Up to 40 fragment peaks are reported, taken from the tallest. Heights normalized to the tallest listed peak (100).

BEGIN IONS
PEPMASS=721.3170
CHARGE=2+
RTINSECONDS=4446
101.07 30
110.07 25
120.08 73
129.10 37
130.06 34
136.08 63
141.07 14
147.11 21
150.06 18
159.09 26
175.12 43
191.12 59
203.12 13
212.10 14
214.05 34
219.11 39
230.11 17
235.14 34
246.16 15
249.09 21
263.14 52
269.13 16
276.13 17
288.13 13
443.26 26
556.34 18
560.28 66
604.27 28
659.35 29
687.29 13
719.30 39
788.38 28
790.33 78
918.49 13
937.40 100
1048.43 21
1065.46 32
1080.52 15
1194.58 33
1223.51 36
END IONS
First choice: AFGTQFADENGER
How sure: 90%
Monoisotopic mass: 1440.6270 Da | Bonds covered: 8 of 12 | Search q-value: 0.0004 | Neutral mass: 1440.619 Da | Order taken from the database: A1-F2, E9-E12
Interpreted peaks:
101.07 imm Q
120.08 imm F
175.12 y1
191.12 a2
212.10 int TQ-H2O
219.11 b2
230.11 int TQ
276.13 b3
604.27 y5
719.30 y6
790.33 y7
937.40 y8
1048.43 y9-NH3
1065.46 y9
1223.51 y11

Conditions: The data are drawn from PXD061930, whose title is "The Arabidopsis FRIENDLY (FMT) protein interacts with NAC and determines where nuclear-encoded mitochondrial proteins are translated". Sample: Arabidopsis thaliana. The sample: material: seedlings; time: 8 days growth, 6 h biotin labelling; medium: liquid medium; extract: streptavidin-purified biotinylated proteins, on-bead trypsin digest. Digestion enzyme: trypsin. The mass spectrometer used for acquisition was Q Exactive Plus.